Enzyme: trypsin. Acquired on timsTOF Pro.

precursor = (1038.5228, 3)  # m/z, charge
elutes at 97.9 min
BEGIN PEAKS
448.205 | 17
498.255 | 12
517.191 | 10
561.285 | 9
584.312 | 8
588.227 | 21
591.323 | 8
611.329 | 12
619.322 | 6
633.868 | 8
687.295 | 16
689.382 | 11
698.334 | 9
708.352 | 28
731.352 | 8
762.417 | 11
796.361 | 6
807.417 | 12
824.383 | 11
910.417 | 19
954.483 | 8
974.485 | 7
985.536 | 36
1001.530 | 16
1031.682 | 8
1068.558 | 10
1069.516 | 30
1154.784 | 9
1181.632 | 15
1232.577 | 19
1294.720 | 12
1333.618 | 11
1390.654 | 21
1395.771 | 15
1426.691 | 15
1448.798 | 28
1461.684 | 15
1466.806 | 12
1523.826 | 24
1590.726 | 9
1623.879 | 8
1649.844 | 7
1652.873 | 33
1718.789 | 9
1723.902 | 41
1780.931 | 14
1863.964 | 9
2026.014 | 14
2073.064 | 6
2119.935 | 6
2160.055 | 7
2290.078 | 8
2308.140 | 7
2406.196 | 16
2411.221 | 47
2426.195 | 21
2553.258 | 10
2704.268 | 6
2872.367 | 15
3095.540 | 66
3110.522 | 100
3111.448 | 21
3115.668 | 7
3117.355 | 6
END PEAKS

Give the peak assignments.
448.21	y4
561.29	y5 +I
708.35	y6 +F
807.42	y7 +V
954.48	y8 +F
1069.52	y9 +D
1232.58	y10 +Y
1333.62	y11 +T
1390.65	y12 +G
1461.68	y13 +A
731.35	y13^2
1590.73	y14 +E
824.38	y15^2 +G
1718.79	y16 +A
910.42	y17^2 +T
2290.08	y21
2704.27	y25
2872.37	y27 +PA
1068.56	b10
1181.63	b11 +L
591.32	b11^2
1294.72	b12 +L
1395.77	b13 +T
1466.81	b14 +A
1523.83	b15 +G
762.42	b15^2
1652.87	b16 +E
1723.90	b17 +A
1780.93	b18 +G
2160.06	b21 +TYD
2406.20	b23 +FV
2553.26	b24 +F
1426.69	b27^2 +IDA
689.38	b13-H2O^2
1448.80	b14-H2O
1863.96	b19-H2O

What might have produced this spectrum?
1) LKPAAETLDELLTAGEAGTYDFVFIDADK - firm